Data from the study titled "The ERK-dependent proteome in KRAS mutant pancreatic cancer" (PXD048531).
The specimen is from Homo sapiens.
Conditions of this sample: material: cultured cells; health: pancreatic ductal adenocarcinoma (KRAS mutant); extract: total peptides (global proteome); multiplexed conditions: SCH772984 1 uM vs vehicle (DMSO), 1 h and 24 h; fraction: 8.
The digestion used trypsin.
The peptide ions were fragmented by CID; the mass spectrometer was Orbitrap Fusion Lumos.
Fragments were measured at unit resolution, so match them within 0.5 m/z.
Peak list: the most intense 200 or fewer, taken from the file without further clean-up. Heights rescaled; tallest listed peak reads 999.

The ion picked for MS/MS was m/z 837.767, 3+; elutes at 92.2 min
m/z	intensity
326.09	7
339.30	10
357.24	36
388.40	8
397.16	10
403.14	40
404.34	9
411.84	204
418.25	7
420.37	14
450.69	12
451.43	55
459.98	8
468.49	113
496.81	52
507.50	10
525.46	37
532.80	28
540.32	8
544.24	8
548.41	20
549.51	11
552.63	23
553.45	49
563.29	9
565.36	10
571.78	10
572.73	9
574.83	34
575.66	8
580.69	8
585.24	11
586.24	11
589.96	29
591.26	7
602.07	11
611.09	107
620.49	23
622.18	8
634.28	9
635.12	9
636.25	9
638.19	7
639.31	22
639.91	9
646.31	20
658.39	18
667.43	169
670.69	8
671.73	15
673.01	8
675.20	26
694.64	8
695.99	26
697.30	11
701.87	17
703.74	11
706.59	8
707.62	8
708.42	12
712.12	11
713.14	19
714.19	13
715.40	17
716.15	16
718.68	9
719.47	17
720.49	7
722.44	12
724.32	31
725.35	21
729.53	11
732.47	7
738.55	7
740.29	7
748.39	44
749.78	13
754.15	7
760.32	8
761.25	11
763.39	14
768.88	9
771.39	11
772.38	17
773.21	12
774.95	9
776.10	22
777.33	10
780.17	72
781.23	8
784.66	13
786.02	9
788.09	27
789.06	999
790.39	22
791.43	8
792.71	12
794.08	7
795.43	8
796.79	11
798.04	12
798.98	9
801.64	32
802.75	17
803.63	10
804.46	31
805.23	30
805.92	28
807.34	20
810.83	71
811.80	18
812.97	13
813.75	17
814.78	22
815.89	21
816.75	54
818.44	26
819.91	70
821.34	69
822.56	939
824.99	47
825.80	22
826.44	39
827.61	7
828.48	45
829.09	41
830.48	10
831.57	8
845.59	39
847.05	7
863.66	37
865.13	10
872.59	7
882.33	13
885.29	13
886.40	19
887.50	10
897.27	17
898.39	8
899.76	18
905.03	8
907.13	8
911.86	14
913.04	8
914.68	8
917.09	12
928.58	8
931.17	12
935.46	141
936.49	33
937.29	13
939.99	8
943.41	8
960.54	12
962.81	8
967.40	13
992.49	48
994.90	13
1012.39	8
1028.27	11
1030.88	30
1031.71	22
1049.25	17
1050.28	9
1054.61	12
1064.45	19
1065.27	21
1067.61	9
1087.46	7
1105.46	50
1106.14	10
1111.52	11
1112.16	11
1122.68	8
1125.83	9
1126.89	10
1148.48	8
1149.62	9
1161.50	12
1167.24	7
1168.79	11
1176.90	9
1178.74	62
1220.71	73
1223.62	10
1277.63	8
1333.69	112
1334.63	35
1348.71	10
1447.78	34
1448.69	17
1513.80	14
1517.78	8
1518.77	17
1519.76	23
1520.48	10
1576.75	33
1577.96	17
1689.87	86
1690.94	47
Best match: [TMTpro]-SDLQDELDINELPNC[Carbamidomethyl]K[TMTpro] (99%)
Explained intensity: 57%
Bond coverage: 11 of 15
Protein: Serine/threonine-protein phosphatase 4 regulatory subunit 1 (PPP4R1, Q8TF05)
Assigned peaks: 411.84 -> y4++; 451.43 -> y1; 468.49 -> y5++; 532.80 -> y6++; 589.96 -> y7++; 611.09 -> b8++; 620.49 -> b3; 646.31 -> y8++; 667.43 -> b9++; 748.39 -> b4; 789.06 -> b11++; 804.46 -> y4-H2O; 822.56 -> y4; 824.99 -> y11++; 935.46 -> y5; 936.49 -> y5 13C; 992.49 -> b6; 1105.46 -> b7; 1178.74 -> y7; 1220.71 -> b8; 1333.69 -> b9; 1334.63 -> b9 13C; 1447.78 -> b10; 1448.69 -> b10 13C; 1519.76 -> y10; 1576.75 -> b11; 1689.87 -> b12; 1690.94 -> b12 13C